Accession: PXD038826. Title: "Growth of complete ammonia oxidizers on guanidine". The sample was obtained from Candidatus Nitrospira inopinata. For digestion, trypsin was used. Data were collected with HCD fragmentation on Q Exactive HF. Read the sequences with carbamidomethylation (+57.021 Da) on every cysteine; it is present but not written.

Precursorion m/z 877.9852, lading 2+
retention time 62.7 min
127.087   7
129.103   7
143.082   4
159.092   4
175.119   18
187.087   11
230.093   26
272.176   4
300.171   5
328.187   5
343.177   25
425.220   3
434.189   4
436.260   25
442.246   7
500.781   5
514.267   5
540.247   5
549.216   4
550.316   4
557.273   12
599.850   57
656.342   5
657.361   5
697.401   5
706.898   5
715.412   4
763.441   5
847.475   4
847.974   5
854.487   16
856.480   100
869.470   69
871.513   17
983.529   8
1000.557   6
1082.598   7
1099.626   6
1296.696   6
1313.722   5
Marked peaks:
y1: 175.119
y8: 871.513
y8^2: 436.260
y9: 1000.557
y9^2: 500.781
y10: 1099.626
y10^2: 550.316
y11^2: 599.850
y12: 1313.722
y12^2: 657.361
y13^2: 706.898
y14^2: 763.441
b1: 230.093
b2: 343.177
b3: 442.246
b4: 557.273
b5: 656.342
y8-NH3: 854.487
y9-NH3: 983.529
y10-NH3: 1082.598
y12-NH3: 1296.696
p-NH3^2: 869.470
int. LVD: 328.187
immonium W: 159.092
Best match: [Carbamyl]-WLVDVVEPSGSVLRR (fairly high, 85%)
Molecular formula: C78H127N23O23; Cleavages seen: 8 of 14; Species: Candidatus Nitrospira; Measured neutral mass: 1753.956 Da; Order not fixed by the main ion series: P8-R14